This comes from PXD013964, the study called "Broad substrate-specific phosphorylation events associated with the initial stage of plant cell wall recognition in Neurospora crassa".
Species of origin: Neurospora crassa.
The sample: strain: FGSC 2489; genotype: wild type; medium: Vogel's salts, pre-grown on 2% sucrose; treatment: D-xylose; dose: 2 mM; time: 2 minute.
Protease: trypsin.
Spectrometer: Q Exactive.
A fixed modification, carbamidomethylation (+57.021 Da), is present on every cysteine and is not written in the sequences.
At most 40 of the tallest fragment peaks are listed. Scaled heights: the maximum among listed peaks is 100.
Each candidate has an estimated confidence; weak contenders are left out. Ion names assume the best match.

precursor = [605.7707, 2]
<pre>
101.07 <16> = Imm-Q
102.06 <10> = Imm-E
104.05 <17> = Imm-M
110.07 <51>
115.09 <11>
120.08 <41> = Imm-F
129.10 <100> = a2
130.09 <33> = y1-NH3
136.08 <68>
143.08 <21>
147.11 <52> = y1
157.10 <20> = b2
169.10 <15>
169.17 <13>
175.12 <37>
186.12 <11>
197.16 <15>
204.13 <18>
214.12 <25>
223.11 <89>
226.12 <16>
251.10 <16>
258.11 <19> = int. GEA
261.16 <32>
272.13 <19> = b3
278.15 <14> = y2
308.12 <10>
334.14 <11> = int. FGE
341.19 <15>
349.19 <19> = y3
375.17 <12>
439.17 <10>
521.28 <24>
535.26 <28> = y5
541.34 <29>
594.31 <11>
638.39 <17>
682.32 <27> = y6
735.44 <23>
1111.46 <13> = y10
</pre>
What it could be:
- VGDEQFGEAMK	very high
Chemical formula: C51H79N13O19S; Theoretical neutral mass: 1209.5336 Da; Error: -5.6 ppm; Backbone bonds with an ion: 8 of 10; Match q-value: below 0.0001; Species: Neurospora crassa; Stretches of unproven order: E4-Q5, G7-E8